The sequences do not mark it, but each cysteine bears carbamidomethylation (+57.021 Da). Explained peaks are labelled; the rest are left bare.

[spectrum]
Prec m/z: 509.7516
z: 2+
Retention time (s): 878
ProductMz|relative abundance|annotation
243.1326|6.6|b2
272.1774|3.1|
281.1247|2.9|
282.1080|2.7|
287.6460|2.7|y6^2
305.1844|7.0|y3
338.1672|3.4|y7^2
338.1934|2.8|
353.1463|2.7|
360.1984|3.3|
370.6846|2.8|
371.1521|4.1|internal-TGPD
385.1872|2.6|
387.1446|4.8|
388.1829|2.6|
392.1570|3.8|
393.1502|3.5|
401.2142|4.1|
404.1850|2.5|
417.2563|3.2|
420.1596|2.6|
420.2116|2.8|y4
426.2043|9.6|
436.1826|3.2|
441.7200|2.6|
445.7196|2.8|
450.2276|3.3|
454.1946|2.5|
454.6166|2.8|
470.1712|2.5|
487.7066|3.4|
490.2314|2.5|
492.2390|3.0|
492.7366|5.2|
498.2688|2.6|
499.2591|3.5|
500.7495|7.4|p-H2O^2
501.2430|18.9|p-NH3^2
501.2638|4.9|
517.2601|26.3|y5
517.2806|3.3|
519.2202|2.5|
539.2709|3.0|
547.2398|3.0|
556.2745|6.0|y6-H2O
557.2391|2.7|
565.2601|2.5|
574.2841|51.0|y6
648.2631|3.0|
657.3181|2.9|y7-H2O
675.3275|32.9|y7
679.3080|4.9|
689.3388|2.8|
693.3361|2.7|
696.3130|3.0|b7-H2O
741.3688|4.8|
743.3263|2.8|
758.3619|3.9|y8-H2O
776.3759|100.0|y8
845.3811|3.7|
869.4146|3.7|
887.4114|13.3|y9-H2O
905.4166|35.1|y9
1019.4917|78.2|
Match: IETTGPDTGK
Reliability: probable, 90%
Monoisotopic mass: 1017.4979 Da
Error: -9.0 ppm
Explained intensity: 59%
Bond coverage: 7 of 9
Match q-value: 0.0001
From protein: YceI-like domain protein (CCNA_02692, A0A0H3CB88)
Protein positions: 135-144

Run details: Material from Caulobacter vibrioides NA1000 was analysed. Conditions of this sample: strain: NA1000; material: whole cells. The digest was prepared with trypsin. Measurements were performed with timsTOF Pro as the instrument.